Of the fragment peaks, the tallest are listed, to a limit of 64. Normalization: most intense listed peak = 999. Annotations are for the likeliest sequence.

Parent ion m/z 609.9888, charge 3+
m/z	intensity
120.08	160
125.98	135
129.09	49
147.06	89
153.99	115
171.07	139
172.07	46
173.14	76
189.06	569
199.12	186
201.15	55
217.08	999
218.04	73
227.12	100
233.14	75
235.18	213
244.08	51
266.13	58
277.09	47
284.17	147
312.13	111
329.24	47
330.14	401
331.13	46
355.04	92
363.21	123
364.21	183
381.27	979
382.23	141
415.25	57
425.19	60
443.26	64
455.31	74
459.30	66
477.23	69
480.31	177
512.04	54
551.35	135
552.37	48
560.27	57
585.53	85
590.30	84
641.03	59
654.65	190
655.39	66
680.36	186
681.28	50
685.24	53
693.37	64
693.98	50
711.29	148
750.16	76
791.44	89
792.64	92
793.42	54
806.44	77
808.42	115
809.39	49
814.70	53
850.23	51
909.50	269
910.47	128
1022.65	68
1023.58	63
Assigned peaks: 147.06 (y1 +K), 284.17 (y2 +H), 381.27 (y3 +P), 480.31 (y4 +V), 551.35 (y5 +A), 680.36 (y6 +E), 808.42 (y7 +Q), 909.50 (y8 +T), 455.31 (y8 2+), 1022.65 (y9 +L), 585.53 (y10 2+ +F), 693.37 (y12 2+ +SE), 217.08 (b2 +SE), 330.14 (b3 +L), 443.26 (b4 +L), 129.09 (y1-H2O), 266.13 (y2-H2O), 363.21 (y3-H2O), 364.21 (y3-NH3), 791.44 (y7-NH3), 199.12 (b2-H2O), 312.13 (b3-H2O), 425.19 (b4-H2O), 189.06 (a2), 415.25 (a4), 120.08 (F immonium), 382.23 (y3 iso1), 552.37 (y5 iso1), 681.28 (y6 iso1), 809.39 (y7 iso1), 910.47 (y8 iso1)
Peptide matches:
- SELLSEFLTQEAVPHK (confidence 0.99)
Mass error: +1.7 ppm | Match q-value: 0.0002 | Precursor neutral mass: 1826.945 Da | Order not fixed by the main ion series: S1-E2, S5-E6

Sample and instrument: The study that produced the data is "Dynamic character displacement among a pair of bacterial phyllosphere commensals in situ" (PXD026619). The study covers Rhizobium sp. Leaf68 and Sphingomonas sp. Leaf257. The protease here was trypsin. Spectra were acquired by HCD fragmentation; the instrument was Orbitrap Fusion. Fragments were measured at unit resolution, so match them within 0.5 m/z.